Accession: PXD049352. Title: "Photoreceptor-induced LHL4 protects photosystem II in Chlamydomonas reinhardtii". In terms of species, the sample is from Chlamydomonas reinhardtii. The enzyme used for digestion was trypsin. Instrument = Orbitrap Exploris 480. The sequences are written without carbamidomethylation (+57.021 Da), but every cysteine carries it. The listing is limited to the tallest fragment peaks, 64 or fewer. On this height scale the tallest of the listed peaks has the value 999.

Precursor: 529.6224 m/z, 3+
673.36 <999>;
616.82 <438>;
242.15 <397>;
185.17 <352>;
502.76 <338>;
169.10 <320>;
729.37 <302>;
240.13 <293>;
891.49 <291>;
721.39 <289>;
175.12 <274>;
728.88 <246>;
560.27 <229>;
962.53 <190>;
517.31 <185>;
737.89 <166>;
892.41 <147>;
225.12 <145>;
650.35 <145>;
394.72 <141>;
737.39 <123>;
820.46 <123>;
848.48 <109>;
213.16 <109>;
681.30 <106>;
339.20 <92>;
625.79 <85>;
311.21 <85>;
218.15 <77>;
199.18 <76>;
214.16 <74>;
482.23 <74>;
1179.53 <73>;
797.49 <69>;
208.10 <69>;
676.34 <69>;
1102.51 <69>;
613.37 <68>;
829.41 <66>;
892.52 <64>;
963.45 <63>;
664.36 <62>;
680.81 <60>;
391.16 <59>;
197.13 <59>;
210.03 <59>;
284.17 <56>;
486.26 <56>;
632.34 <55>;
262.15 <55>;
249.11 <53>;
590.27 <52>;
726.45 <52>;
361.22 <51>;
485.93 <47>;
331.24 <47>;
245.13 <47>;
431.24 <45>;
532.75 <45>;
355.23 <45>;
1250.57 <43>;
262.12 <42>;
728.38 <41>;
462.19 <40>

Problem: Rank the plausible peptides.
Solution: LQLLDTDRDGVVSR (99%)

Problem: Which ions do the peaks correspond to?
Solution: y1 at 175.12, a2 at 214.16, b2-NH3 at 225.12, b2 at 242.15, y2-NH3 at 245.13, y2 at 262.15, b3 at 355.23, y3 at 361.22, y7 2+ at 394.72, y9 2+ at 502.76, y5 at 517.31, y10 2+ at 560.27, y11 2+ at 616.82, y6 at 632.34, y12-H2O 2+ at 664.36, y12 2+ at 673.36, y13-H2O 2+ at 728.38, y13-NH3 2+ at 728.88, y13-NH3 2+ isotope at 729.37, y13 2+ at 737.39, y13 2+ isotope at 737.89, y10-NH3 at 1102.51

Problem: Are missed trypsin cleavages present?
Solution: Missed after R8; count 1.

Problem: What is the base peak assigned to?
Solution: The ion y12 2+ gives the peak at m/z 673.36; it corresponds to the last 12 residues (LLDTDRDGVVSR), charge 2+.

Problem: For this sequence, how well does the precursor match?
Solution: The theoretical m/z is 529.6214, which gives an error of +1.9 ppm.